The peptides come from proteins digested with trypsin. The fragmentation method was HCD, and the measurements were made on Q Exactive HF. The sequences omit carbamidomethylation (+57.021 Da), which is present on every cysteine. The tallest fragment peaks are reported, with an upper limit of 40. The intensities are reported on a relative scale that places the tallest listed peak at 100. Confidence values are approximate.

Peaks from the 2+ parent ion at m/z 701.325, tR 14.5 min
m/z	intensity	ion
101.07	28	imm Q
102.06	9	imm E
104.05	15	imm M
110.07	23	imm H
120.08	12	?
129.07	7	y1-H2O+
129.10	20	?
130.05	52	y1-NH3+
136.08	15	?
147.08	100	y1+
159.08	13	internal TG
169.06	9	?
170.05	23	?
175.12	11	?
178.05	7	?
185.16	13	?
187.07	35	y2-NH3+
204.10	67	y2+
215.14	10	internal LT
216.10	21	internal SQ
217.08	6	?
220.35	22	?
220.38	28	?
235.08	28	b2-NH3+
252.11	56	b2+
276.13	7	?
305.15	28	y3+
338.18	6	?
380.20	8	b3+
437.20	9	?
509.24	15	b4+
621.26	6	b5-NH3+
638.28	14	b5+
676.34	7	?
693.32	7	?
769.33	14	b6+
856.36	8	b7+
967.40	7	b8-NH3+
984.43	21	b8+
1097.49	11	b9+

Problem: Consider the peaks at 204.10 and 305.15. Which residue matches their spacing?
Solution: The residue matching the gap of 101.05 is threonine (T), residue mass 101.05.

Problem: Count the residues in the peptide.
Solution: Residue count: 12.

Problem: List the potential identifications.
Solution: NHKEEMSQLTGQ (prob. 0.99)

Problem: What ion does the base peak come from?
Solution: m/z 147.08, ion y1+, the last residue (Q), charge 1+.

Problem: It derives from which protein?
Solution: Keratin, type I cytoskeletal 9 (KRT9, P35527, Homo sapiens), residues 291 to 302.